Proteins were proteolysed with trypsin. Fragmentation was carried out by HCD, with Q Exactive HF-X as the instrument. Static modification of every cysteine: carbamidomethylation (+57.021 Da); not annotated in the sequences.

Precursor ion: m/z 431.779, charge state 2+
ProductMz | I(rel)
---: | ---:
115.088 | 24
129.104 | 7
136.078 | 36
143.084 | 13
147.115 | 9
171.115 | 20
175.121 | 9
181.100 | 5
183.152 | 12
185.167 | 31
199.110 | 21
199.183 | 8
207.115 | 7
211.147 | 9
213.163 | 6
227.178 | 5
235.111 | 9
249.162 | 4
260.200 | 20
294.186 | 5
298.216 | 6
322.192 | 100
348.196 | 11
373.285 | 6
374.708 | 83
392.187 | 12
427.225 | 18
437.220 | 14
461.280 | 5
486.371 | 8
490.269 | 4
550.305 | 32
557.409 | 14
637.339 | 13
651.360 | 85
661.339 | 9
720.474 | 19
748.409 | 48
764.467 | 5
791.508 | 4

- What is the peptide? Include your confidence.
  * AAYALLLK - 99%

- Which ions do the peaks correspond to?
  115.088 -> a2+, 129.104 -> y1-H2O+, 136.078 -> imm Y, 143.084 -> b2+, 147.115 -> y1+, 260.200 -> y2+, 298.216 -> int ALL, 348.196 -> int YAL, 373.285 -> y3+, 461.280 -> int YALL, 486.371 -> y4+, 490.269 -> b5+, 557.409 -> y5+, 720.474 -> y6+, 791.508 -> y7+

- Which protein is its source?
  Na+/H+ antiporter (CKN69_12475, A0A2R8A1H5, Carnobacterium divergens), residues 447 to 454.

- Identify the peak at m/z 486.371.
  For m/z 486.371, the assignment is y4+: the last 4 residues (LLLK), charge 1+.

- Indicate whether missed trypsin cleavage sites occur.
  Missed cleavages: none.

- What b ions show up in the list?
  b2 and b5.